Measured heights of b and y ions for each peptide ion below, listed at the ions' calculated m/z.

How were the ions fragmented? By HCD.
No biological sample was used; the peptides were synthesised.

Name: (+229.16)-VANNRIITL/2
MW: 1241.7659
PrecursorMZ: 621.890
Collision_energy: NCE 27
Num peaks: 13
233.1496 44 y2
329.2386 60 b1
346.2336 6 y3
392.7350 54 b5 2+
400.2757 17 b2
449.2770 24 b6 2+
505.8191 90 b7 2+
514.3187 7 b3
556.3429 100 b8 2+
615.4188 4 y5
843.5047 9 y7
914.5418 33 y8
1010.6309 10 b7

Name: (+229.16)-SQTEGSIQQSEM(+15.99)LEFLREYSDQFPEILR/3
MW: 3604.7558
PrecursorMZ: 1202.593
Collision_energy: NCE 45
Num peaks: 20
175.1190 100 y1
288.2030 17 y2
317.2022 55 b1
401.2871 36 y3
445.2608 44 b2
546.3085 32 b3
627.3824 35 y5
675.3511 30 b4
732.3726 40 b5
774.4509 11 y6
819.4046 89 b6
902.5094 66 y7
932.4886 33 b7
1017.5364 8 y8
1060.5472 27 b8
1104.5684 13 y9
1105.5516 11 b17 2+
1188.6058 8 b9
1267.6317 15 y10
1396.6743 8 y11

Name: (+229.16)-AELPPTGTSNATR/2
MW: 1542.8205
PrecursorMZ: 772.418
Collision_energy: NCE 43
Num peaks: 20
175.1190 19 y1
276.1666 3 y2
301.2073 27 b1
347.2037 4 y3
430.2499 100 b2
452.7278 2 y9 2+
461.2467 3 y4
501.2542 4 y10 2+
543.3340 40 b3
548.2787 3 y5
640.3867 3 b4
706.3478 6 y7
807.3955 5 y8
838.4872 3 b6
895.5087 2 b7
904.4483 14 y9
1001.5010 42 y10
1114.5851 10 y11
1243.6277 4 y12
1369.7161 3 b12

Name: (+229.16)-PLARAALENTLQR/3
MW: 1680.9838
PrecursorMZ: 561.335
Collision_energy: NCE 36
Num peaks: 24
175.1190 100 y1
303.1775 11 y2
334.2263 39 b4 2+
369.7448 4 b5 2+
405.2634 11 b6 2+
416.2616 12 y3
437.2431 2 y7 2+
440.3070 27 b2
461.8054 14 b7 2+
511.3441 21 b3
517.3093 14 y4
526.3267 42 b8 2+
583.3481 57 b9 2+
586.3307 5 y10 2+
621.8493 5 y11 2+
631.3522 50 y5
633.8720 90 b10 2+
678.3913 7 y12 2+
690.4141 34 b11 2+
754.4434 44 b12 2+
760.3948 40 y6
873.4789 19 y7
944.5160 13 y8
1015.5531 19 y9

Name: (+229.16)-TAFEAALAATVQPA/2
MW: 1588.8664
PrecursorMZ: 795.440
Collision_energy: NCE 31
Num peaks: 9
187.1077 100 y2
315.1663 8 y3
749.4031 21 b5
820.4402 30 b6
1004.5614 37 b8
1075.5985 32 b9
1176.6462 13 b10
1275.7146 4 b11
1403.7732 12 b12

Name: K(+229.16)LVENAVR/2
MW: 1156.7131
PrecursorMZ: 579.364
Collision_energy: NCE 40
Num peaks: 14
175.1190 100 y1
274.1874 7 y2
345.2245 7 y3
350.2338 5 b4 2+
407.2552 2 b5 2+
442.7738 13 b6 2+
459.2674 39 y4
471.3492 55 b2
570.4177 36 b3
588.3100 5 y5
687.3784 10 y6
699.4603 43 b4
813.5032 27 b5
884.5403 26 b6

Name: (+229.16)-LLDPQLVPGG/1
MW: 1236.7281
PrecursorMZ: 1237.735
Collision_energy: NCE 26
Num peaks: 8
343.2543 2 b1
456.3383 3 b2
571.3653 45 b3
667.3774 3 y7
796.4766 7 b5
909.5607 29 b6
1008.6291 100 b7
1162.7034 2 b9

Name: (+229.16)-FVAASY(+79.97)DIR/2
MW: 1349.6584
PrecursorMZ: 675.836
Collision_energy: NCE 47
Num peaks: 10
175.1190 58 y1
288.2030 100 y2
377.2386 38 b1
403.2299 2 y3
476.3070 20 b2
547.3442 18 b3
618.3813 10 b4
705.4133 5 b5
875.3658 2 y7
1063.4698 1 b7

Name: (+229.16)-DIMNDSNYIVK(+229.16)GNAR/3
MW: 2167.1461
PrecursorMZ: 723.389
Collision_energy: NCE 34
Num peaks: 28
175.1190 74 y1
246.1561 11 y2
345.1971 100 b1
417.2205 24 y4
437.2770 5 y6 2+
458.2812 53 b2
493.8191 7 y7 2+
575.3507 13 y8 2+
589.3217 42 b3
632.3722 7 y9 2+
675.8882 44 y10 2+
703.3646 24 b4
733.4017 6 y11 2+
774.4783 13 y5
790.4232 11 y12 2+
818.3915 59 b5
855.9434 13 y13 2+
873.5468 30 y6
905.4236 17 b6
912.4854 12 y14 2+
986.6309 14 y7
997.5245 23 b14 2+
1019.4666 51 b7
1149.6942 9 y8
1182.5299 18 b8
1263.7371 10 y9
1295.6139 10 b9
1350.7692 8 y10

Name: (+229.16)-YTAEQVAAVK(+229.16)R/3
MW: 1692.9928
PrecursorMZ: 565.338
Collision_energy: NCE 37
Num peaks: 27
175.1190 84 y1
266.6920 4 y2 2+
316.2263 4 y3 2+
351.7448 12 y4 2+
387.2634 17 y5 2+
393.2336 45 b1
436.7976 10 y6 2+
494.2812 38 b2
500.8269 56 y7 2+
532.3768 10 y2
600.8668 37 y9 2+
631.4453 8 y3
651.3906 84 y10 2+
694.3609 100 b4
702.4824 18 y4
760.4479 43 b10 2+
773.5195 47 y5
822.4195 88 b5
872.5879 18 y6
921.4879 18 b6
992.5250 13 b7
1000.6465 13 y7
1063.5621 13 b8
1129.6891 13 y8
1162.6306 6 b9
1200.7262 12 y9
1301.7739 9 y10

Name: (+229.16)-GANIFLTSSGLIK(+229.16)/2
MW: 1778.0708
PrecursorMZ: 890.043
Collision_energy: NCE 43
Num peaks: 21
287.1917 25 b1
358.2288 29 b2
376.2757 69 y1
472.2717 100 b3
489.3598 25 y2
585.3558 56 b4
602.4438 6 y3
659.4653 12 y4
732.4242 54 b5
746.4974 10 y5
833.5294 11 y6
845.5082 18 b6
934.5771 11 y7
946.5559 10 b7
1033.5880 4 b8
1047.6611 6 y8
1120.6200 3 b9
1177.6415 7 b10
1194.7295 4 y9
1290.7255 3 b11
1403.8096 1 b12

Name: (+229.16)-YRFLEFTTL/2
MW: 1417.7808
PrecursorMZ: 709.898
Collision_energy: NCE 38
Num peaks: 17
132.1019 18 y1
233.1496 62 y2
334.1973 4 y3
393.2336 6 b1
405.2472 10 b4 2+
469.7685 100 b5 2+
543.3027 40 b6 2+
549.3347 7 b2
593.8265 50 b7 2+
644.3504 30 b8 2+
696.4031 3 b3
809.4871 4 b4
938.5297 28 b5
1026.5619 2 y8
1085.5981 11 b6
1186.6458 6 b7
1287.6935 1 b8

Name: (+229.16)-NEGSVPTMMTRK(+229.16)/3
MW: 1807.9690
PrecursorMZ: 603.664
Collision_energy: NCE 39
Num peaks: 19
344.2131 36 b1
376.2757 71 y1
448.2564 3 y5 2+
473.2557 29 b2
530.2772 38 b3
547.3066 27 y7 2+
596.8408 3 y8 2+
617.3092 100 b4
668.8676 8 y10 2+
716.3776 58 b5
733.3889 9 y11 2+
764.4650 5 y4
914.4781 12 b7
996.5532 6 y6
1045.5186 4 b8
1093.6060 51 y7
1192.6743 6 y8
1277.6067 4 b10
1336.7278 8 y10